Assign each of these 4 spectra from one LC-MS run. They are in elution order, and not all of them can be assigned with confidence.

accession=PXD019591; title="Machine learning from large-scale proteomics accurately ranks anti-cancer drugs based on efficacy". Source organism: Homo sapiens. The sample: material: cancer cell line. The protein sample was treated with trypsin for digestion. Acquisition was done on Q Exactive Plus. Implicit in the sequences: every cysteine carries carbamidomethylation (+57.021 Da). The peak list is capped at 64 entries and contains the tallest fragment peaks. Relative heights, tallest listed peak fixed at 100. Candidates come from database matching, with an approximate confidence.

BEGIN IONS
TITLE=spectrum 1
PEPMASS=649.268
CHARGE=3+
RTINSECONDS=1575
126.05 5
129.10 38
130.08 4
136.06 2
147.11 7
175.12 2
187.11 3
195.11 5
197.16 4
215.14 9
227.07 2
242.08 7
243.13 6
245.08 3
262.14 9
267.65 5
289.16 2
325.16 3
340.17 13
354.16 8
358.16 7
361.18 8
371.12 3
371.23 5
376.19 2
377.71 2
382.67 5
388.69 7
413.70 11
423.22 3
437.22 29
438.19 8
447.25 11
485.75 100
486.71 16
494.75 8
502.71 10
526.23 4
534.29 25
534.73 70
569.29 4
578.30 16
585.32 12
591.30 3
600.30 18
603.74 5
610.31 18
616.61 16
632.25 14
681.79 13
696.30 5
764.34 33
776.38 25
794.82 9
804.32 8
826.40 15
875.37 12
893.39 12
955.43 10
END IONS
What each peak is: no assignments
Best match: no confident match

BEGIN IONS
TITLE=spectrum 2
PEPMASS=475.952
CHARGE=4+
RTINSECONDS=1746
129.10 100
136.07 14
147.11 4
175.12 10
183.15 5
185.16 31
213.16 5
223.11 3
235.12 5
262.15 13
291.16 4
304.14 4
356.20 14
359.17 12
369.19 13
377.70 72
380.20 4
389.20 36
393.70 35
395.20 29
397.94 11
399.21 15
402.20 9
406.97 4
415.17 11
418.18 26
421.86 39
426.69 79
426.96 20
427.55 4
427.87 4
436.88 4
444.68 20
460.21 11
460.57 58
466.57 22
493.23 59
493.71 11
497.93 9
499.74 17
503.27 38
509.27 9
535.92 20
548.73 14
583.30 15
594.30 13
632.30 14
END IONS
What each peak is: no assignments
Best match: no reliable match

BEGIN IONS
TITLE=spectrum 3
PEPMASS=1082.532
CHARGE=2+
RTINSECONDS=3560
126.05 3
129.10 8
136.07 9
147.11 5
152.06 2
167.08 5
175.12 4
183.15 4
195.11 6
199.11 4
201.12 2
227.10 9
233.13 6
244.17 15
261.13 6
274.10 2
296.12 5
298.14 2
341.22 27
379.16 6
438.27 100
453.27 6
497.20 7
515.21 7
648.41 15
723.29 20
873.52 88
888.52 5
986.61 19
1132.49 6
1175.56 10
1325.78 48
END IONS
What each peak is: no assignments
Best match: no confident match

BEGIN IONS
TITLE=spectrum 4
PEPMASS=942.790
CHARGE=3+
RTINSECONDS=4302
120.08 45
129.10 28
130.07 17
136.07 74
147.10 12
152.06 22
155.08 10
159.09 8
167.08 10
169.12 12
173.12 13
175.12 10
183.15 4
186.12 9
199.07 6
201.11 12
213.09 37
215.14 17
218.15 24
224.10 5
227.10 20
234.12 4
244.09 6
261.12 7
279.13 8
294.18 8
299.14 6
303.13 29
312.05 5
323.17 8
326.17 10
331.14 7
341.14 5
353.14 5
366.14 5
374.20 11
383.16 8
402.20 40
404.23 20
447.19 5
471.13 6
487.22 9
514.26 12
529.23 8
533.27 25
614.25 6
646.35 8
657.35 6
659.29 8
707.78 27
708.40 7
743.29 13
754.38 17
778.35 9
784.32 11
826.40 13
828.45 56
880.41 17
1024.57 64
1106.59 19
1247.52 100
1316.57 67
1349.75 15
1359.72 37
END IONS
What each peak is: no assignments
Best match: none found